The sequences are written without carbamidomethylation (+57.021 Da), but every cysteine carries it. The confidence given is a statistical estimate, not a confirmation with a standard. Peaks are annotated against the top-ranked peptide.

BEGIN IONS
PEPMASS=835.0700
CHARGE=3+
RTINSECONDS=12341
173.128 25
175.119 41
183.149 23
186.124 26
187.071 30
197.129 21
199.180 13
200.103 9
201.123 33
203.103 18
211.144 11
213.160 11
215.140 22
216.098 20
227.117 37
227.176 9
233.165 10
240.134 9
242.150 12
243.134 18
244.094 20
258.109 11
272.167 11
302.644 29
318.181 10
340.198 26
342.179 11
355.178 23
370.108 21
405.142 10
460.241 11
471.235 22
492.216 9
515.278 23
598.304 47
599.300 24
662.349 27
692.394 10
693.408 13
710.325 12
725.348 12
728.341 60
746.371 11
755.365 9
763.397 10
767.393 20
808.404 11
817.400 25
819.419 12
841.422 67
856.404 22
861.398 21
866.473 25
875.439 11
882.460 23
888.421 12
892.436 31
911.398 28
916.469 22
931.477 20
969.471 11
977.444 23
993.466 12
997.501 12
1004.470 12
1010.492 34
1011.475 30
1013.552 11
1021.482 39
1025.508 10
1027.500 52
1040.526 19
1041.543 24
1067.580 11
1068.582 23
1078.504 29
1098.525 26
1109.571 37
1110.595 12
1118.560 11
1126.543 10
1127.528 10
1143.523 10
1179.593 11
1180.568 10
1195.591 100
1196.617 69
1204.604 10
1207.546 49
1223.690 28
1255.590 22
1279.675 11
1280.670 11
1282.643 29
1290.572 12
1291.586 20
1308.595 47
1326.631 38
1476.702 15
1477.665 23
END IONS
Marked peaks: 227.12 is y2, 340.20 is y3, 471.24 is y4, 599.30 is y5, 728.34 is y6, 841.42 is y7, 1027.50 is y8, 1098.53 is y9, 1195.59 is y10, 598.30 is y10^2, 515.28 is b5, 662.35 is b6, 763.40 is b7, 892.44 is b8, 1021.48 is b9, 1078.50 is b10, 1207.55 is b11, 1308.60 is b12, 1476.70 is b14, 888.42 is b16^2, 710.33 is y6-H2O, 1010.49 is y8-NH3, 1143.52 is y20-H2O^2, 746.37 is b7-NH3, 1004.47 is b9-NH3, 1290.57 is b12-H2O, 1291.59 is b12-NH3, 355.18 is int. PAW
Best hit: KADSIFTEEGETPAWLEQMIAH
Match confidence: very strong, 99%
Formula: C111H167N27O37S; Calculated mass: 2502.1737 Da; Precursor mass error: +5.8 ppm; Explained intensity: 40%; Protein match: Negative elongation factor C/D (NELFCD, Q8IXH7); Species: Homo sapiens; Neutral mass: 2502.188 Da; Stretches of unproven order: K1-I5, A21-H22

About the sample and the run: Organism(s): Homo sapiens. Sample details: strain: OVISE; material: cultured cells; genotype: ARID1A mutant with tet-inducible wild-type ARID1A; treatment: vehicle (DMSO); time: 96 h; medium: RPMI 1640 with 10% fetal calf serum. Precursor fragmentation: HCD.